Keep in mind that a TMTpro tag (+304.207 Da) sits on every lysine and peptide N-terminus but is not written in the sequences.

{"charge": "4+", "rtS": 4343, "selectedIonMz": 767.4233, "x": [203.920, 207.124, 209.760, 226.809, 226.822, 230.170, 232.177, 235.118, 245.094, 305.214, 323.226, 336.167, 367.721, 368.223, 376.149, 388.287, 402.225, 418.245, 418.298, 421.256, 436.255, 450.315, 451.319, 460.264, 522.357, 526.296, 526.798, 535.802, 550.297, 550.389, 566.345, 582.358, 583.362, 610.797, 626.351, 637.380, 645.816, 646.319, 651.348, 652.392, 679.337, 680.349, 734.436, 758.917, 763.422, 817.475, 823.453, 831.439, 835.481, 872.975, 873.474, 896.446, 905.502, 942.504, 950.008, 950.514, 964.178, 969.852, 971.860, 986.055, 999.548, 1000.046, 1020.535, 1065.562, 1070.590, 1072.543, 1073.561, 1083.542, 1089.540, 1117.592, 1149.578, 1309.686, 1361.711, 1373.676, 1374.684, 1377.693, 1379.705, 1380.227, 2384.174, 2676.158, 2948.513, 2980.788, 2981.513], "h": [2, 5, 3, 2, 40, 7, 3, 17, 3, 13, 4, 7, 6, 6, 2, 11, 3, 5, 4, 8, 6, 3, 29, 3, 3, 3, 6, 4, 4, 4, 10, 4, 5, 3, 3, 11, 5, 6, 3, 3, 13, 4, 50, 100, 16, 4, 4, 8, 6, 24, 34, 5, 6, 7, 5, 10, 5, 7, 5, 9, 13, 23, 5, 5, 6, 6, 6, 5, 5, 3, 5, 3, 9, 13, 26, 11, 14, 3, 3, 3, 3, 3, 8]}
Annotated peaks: 451.319: y1 +K, 566.345: y2 +D, 637.380: y3 +A, 734.436: y4 +P, 367.721: y4^2, 835.481: y5 +T, 418.245: y5^2, 436.255: b1 +M, 550.297: b2 +N, 679.337: b3 +E, 905.502: b5 +LL, 1020.535: b6 +D, 1149.578: b7 +E, 872.975: b9^2 +YK, 950.008: b11^2 +PG, 999.548: b12^2 +V, 817.475: y5-18, 526.296: y7-18^2, 651.348: a3, 336.167: internal-PHT, 305.214: intact tag, 873.474: b9^2+i, 950.514: b11^2+i, 1000.046: b12^2+i
Peptide matches:
  MNELLDEYKPGVPHTPADK 99%
Modifications: only the fixed ones | Calculated monoisotopic mass: 3065.6677 Da | Error: -1.2 ppm | Explained intensity: 38% | Bonds covered: 14 of 18 | Protein's organism: Bdellovibrio bacteriovorus | Neutral mass: 3065.664 Da

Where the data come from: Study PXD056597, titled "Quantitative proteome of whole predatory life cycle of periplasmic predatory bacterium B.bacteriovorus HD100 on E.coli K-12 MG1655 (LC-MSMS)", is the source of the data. This sample is of Bdellovibrio bacteriovorus HD100 origin. The sample: strain: HD100 and K-12 MG1655; material: cell pellet; genotype: wild type; medium: Ca/HEPES buffer. Digest: trypsin. MS/MS acquired on Orbitrap Fusion Lumos.